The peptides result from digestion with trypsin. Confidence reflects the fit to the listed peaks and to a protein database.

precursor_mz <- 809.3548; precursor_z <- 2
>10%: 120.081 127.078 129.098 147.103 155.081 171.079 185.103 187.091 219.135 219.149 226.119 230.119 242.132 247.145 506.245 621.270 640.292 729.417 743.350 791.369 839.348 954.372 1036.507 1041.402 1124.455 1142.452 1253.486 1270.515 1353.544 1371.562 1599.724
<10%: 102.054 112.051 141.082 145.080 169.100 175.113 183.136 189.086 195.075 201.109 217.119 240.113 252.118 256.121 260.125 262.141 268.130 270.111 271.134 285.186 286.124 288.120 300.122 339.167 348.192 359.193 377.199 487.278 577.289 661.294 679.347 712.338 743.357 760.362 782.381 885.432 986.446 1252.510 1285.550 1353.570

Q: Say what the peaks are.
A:
y3 +ETK	377.199
y4 +E	506.245
y5 +D	621.270
y7 +SM	839.348
y8 +D	954.372
y9 +S	1041.402
y10 +T	1142.452
y11 +Q	1270.515
y12 +T	1371.562
b2 +VF	247.145
b3 +T	348.192
b5 +QT	577.289
y3-H2O	359.193
y10-H2O	1124.455
y11-H2O	1252.510
y11-NH3	1253.486
y12-H2O	1353.544
a2	219.149
int. TS	189.086
imm. E	102.054
imm. F	120.081

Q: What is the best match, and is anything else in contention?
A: VFTQTSDSMDEETK (confidence 0.99)